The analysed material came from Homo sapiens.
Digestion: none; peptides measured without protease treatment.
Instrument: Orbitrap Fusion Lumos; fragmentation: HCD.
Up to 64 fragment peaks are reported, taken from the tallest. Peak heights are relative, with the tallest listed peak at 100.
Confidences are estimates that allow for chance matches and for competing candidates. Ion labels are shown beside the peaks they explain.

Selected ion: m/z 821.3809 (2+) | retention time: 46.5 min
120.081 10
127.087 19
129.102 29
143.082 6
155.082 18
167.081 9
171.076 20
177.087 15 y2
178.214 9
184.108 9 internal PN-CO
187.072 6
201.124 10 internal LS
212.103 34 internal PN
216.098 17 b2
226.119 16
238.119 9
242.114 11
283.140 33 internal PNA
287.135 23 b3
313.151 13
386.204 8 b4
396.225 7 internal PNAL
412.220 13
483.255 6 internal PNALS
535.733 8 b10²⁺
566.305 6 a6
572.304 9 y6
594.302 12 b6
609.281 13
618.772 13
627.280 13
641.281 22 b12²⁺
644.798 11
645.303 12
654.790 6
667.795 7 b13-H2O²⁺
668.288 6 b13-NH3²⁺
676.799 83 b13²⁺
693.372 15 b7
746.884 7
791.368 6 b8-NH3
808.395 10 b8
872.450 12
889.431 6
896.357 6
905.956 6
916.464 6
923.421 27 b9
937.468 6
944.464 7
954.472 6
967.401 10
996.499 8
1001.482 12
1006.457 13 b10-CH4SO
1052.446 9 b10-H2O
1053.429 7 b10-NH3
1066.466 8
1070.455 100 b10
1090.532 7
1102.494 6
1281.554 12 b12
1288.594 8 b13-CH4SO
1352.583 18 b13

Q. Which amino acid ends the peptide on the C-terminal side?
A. Alanine [A].

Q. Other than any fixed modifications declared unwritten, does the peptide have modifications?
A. Yes (oxidation on M10).

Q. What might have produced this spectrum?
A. TNAVAHVDDM[+15.9949]PNALSA
Posterior probability: 0.99
Also possible: none found

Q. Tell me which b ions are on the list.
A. b2, b3, b4, b6, b7, b8, b9, b10, b12 and b13.

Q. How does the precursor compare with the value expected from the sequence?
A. The computed m/z is 821.3805; the error is therefore +0.5 ppm.